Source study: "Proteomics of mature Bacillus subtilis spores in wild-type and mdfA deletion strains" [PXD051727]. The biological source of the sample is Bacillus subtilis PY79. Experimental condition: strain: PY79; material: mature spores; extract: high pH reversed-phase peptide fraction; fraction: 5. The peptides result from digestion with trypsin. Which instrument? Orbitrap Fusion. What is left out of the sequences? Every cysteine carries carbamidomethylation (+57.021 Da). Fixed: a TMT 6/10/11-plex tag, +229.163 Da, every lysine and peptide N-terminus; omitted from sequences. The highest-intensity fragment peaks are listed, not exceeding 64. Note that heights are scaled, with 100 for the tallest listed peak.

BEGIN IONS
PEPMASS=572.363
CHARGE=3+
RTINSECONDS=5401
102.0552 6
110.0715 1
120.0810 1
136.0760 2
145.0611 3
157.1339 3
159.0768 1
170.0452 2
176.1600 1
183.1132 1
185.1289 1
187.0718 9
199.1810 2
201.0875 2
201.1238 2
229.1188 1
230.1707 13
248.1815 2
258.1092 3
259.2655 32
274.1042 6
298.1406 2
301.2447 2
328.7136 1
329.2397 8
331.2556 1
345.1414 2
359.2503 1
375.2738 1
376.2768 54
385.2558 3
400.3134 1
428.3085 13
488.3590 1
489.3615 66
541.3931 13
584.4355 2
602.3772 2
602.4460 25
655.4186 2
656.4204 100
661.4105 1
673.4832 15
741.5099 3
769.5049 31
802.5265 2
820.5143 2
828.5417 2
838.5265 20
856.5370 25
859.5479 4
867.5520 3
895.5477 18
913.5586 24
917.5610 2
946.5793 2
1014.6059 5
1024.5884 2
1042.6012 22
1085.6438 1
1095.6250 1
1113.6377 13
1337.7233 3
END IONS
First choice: VVLDISGEALLK [99%]
Molecular formula: C73[13C]8H141N15[15N]2O22 | Calculated mass: 1714.0646 Da | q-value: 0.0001 | Protein: 1-phosphofructokinase (fruK, O31714) | Protein positions: 158-169
Explained peaks:
656.4204 b_4
489.3615 y_2
376.2768 y_1
769.5049 b_5
856.5370 b_6
602.4460 y_3
913.5586 b_7
1042.6012 b_8
838.5265 b_6-H2O
895.5477 b_7-H2O
673.4832 y_4
1113.6377 b_9
230.1707 intact tag
541.3931 b_3
428.3085 b_2
187.0718 internal-GE
329.2397 b_1
274.1042 internal-SGE
102.0552 immonium E
1014.6059 a_8
859.5479 y_6
258.1092 internal-GEA
157.1339 internal-AL-CO
741.5099 a_5
145.0611 internal-SG
1024.5884 b_8-H2O
301.2447 a_1
946.5793 y_7
201.0875 internal-EA
802.5265 y_5
201.1238 internal-IS
584.4355 y_3-H2O
345.1414 internal-SGEA
828.5417 a_6
183.1132 internal-IS-H2O
359.2503 y_1-NH3
159.0768 internal-GE-CO
229.1188 internal-LD
1095.6250 b_9-H2O
1085.6438 a_9
400.3134 a_2
185.1289 internal-AL